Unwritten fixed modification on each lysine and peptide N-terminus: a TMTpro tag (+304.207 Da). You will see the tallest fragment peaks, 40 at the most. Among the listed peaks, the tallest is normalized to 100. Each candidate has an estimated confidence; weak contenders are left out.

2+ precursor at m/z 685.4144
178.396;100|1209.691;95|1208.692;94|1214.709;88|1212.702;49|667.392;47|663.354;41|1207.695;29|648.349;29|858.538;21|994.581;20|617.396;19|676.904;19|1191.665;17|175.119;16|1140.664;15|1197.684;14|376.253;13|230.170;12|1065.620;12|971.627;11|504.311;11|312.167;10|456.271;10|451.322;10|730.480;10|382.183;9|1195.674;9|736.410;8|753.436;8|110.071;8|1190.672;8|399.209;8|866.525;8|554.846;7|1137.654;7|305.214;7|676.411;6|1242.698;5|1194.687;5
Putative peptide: AQILQIHSR
Estimated probability: 0.99
Other contenders: n/a
Formula: C54[13C]7H105N17[15N]2O16
Theoretical neutral mass: 1368.8162 Da
Intensity explained: 24%
Cleavages seen: 8 of 8
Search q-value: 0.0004
Protein's organism: Saccharomyces cerevisiae
Measured neutral mass: 1368.814 Da
Annotated peaks:
178.396;100 "n/a"|1209.691;95 "n/a"|1208.692;94 "n/a"|1214.709;88 "n/a"|1212.702;49 "n/a"|667.392;47 "n/a"|663.354;41 "n/a"|1207.695;29 "n/a"|648.349;29 "n/a"|858.538;21 "b5"|994.581;20 "y8"|617.396;19 "b3"|676.904;19 "precursor-NH3^2"|1191.665;17 "n/a"|175.119;16 "y1"|1140.664;15 "n/a"|1197.684;14 "n/a"|376.253;13 "b1"|230.170;12 "n/a"|1065.620;12 "n/a"|971.627;11 "b6"|504.311;11 "b2"|312.167;10 "y5-NH3^2"|456.271;10 "n/a"|451.322;10 "n/a"|730.480;10 "b4"|382.183;9 "y3-NH3"|1195.674;9 "n/a"|736.410;8 "y6-NH3"|753.436;8 "y6"|110.071;8 "Imm-H"|1190.672;8 "n/a"|399.209;8 "y3"|866.525;8 "y7"|554.846;7 "b7^2"|1137.654;7 "n/a"|305.214;7 "tag ion"|676.411;6 "precursor-H2O^2"|1242.698;5 "n/a"|1194.687;5 "n/a"

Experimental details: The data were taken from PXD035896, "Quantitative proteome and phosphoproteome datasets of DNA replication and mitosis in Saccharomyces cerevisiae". The sample was prepared from Saccharomyces cerevisiae. Sample conditions: strain: W303; material: cells; genotype: wild type; medium: YEPD (yeast extract, peptone, glucose); method: TMT isobaric labelling. The digestion used trypsin. How were the ions fragmented? By HCD.